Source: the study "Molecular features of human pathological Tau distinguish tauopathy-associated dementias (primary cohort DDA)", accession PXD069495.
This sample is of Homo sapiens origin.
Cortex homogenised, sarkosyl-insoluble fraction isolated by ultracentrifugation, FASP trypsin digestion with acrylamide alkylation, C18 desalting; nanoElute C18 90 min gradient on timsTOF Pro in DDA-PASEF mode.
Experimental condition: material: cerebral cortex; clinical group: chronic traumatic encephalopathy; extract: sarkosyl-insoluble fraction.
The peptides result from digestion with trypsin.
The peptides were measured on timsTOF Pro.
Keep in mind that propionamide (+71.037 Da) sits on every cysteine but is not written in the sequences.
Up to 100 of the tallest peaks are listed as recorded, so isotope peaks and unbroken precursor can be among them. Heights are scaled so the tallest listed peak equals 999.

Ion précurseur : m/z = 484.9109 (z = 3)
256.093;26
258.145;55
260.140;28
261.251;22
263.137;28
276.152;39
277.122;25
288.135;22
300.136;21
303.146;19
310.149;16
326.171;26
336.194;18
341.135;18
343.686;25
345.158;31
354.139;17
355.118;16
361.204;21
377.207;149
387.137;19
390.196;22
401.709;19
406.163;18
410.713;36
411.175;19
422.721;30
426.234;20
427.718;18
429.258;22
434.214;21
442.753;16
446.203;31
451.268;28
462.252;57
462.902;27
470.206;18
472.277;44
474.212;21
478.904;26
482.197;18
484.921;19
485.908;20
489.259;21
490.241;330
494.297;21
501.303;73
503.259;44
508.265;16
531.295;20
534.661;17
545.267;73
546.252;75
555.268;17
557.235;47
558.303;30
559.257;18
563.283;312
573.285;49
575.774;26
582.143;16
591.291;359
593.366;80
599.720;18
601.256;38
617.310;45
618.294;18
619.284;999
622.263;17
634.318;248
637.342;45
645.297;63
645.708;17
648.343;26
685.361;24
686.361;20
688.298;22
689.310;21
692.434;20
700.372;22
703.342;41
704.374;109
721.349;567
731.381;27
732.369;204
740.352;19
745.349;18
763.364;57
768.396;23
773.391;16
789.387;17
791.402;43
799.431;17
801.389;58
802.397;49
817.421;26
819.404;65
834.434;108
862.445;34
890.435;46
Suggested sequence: GRFEELSAWTEK (0.99)
Modifications: none
Molecular formula: C65H97N17O21
Precursor mass error: +4.4 ppm
Share of listed intensity explained: 70%
Backbone bonds with an ion: 8 of 11
Protein match: Optineurin (OPTN, Q96CV9)
Location: 67-78
Species: Homo sapiens
Observed mass: 1451.711 Da
Stretches of unproven order: G1-F3, E11-K12
Peak annotations: 619.28 b5, 721.35 y6, 591.29 a5, 490.24 b4, 563.28 y4, 634.32 y5, 732.37 b6, 377.21 y3, 704.37 a6, 834.43 y7, 546.25 y4-NH3, 545.27 y4-H2O, 819.40 b7, 645.30 b11-NH3²⁺, 801.39 b7-H2O, 258.15 y2-H2O, 802.40 b7-H2O+i, 890.44 b8, 791.40 a7, 703.34 y6-H2O, 276.15 y2, 862.45 a8, 446.20 internal SAWT, 345.16 internal SAW, 260.14 internal WT-CO, 478.90 precursor-H2O³⁺, 817.42 y7-NH3, 288.14 internal WT, 361.20 b3, 406.16 internal FEE, 310.15 b5²⁺